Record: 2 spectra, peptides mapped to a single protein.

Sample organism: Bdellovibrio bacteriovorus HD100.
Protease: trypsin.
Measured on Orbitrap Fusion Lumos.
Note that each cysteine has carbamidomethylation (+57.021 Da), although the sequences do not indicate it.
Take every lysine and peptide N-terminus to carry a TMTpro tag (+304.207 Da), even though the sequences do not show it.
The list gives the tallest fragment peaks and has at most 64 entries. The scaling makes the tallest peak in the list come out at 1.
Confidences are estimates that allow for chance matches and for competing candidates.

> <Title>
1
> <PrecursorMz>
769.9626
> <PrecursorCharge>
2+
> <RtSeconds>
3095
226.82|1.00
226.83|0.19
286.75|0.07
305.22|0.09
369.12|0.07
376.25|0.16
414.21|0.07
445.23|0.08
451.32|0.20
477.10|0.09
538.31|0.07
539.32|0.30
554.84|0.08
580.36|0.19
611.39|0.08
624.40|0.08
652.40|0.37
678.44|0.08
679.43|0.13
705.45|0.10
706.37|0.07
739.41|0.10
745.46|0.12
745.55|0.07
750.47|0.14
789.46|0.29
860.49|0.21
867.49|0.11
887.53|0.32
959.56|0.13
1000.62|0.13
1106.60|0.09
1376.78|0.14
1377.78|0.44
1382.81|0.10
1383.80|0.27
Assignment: AYIHAVEK
Probability: 99%
Fragment ions: 305.22 [intact tag], 376.25 [b1], 414.21 [int YIH], 451.32 [y1], 539.32 [b2], 580.36 [y2], 624.40 [a3], 652.40 [b3], 679.43 [y3], 750.47 [y4], 789.46 [b4], 860.49 [b5], 887.53 [y5], 959.56 [b6], 1000.62 [y6]

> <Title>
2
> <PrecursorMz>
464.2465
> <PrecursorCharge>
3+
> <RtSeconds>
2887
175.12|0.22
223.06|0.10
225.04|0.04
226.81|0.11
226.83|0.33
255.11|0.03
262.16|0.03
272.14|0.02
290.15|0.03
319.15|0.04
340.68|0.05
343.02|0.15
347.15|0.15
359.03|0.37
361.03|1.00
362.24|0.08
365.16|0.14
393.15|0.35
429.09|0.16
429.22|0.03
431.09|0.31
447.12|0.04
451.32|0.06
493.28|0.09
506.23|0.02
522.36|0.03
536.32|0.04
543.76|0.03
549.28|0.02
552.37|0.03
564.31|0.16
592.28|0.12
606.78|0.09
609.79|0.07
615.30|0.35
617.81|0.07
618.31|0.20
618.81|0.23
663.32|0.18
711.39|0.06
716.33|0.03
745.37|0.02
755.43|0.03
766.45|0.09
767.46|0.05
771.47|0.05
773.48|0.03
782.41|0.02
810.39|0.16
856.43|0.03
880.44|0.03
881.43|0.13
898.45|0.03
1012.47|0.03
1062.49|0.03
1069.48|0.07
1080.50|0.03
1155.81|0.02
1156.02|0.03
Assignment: GMAFAYRDR
Probability: 99%
Fragment ions: 175.12 [y1], 272.14 [y2-H2O], 290.15 [y2], 340.68 [y5++], 362.24 [b1], 429.22 [y3-NH3], 493.28 [b2], 506.23 [int AYRD], 536.32 [a3], 564.31 [b3], 592.28 [y4-NH3], 663.32 [y5-NH3], 711.39 [b4], 782.41 [b5], 810.39 [y6-NH3], 880.44 [y7-H2O], 881.43 [y7-NH3], 898.45 [y7], 1012.47 [y8-NH3]

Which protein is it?
Large ribosomal subunit protein bL20 (rplT, Q6MMK3).

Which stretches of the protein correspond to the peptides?
AYIHAVEK (31-38), GMAFAYRDR (42-50).

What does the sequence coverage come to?
The coverage comes to 17 of 115 residues, or 15%.